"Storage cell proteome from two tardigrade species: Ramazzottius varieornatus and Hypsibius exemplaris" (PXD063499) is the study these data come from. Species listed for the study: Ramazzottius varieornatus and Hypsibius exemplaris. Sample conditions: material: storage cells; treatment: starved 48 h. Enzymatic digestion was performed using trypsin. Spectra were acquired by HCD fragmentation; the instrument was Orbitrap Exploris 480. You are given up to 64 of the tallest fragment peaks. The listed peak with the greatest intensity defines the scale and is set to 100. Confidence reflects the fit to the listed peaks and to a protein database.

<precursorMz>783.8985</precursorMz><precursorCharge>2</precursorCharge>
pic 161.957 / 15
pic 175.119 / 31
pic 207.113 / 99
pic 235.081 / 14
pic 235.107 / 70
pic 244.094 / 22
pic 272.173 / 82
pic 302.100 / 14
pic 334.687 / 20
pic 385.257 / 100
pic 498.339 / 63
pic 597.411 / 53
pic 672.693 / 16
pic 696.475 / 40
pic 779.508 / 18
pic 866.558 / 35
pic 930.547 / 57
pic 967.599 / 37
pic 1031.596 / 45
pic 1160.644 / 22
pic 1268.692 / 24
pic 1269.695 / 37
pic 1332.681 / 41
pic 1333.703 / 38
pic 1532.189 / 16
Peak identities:
- 175.119: y1 +R
- 272.173: y2 +P
- 385.257: y3 +L
- 498.339: y4 +I
- 597.411: y5 +V
- 696.475: y6 +V
- 930.547: y8 +SM(ox)
- 1031.596: y9 +T
- 1160.644: y10 +E
- 1332.681: y12 +GD
- 235.107: b2 +YA
- 967.599: y9-CH4SO
- 1268.692: y12-CH4SO
- 207.113: a2
- 244.094: internal AGD
- 302.100: internal GDE
Potential peptides: {"YAGDETSM(ox)VVILPR": "99%"}
Molecular formula: C68H111N17O23S
Error: +4.1 ppm
Matched intensity: 79%
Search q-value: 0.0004
Neutral mass: 1565.782 Da
Residues whose order the peaks leave open: Y1-A2, G3-D4, S7-M8